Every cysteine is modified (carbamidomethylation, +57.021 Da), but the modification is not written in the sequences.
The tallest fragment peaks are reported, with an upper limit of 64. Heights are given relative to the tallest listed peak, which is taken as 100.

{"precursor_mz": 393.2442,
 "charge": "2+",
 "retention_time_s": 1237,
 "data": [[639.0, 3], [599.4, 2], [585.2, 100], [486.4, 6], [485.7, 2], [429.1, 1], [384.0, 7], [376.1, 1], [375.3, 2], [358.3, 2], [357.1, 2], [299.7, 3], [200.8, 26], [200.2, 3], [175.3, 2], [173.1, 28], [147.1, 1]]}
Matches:
1. SLVEPIK (0.98)
PTMs: none
Chemical formula: C36H64N8O11
Theoretical neutral mass: 784.4695 Da
Precursor mass error: +5.6 ppm
Share of listed intensity explained: 91%
Bonds covered: 4 of 6
Protein match: Large ribosomal subunit protein uL2 (rplB, A0A2T5IPC1)
Taxon: Trichococcus patagoniensis
Peaks accounted for: y5 = 585.2 | a2 = 173.1 | b2 = 200.8 | prec-H2O(2+) = 384.0 | y4 = 486.4 | b6 = 639.0 | y3 = 357.1 | b4 = 429.1

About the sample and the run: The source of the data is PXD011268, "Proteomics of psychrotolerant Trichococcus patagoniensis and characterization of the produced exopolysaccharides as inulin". Taxon: Trichococcus patagoniensis. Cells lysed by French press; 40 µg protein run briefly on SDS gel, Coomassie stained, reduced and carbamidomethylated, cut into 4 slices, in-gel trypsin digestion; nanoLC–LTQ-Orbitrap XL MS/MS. The sample: strain: DSM 18806T; material: cells; treatment: growth at 0 °C; extract: French press lysate, in-gel tryptic digest; fraction: gel slice c. Digestion was done with trypsin. The technique used to fragment the peptides was CID. Low-resolution MS/MS; allow 0.5 m/z on fragment masses.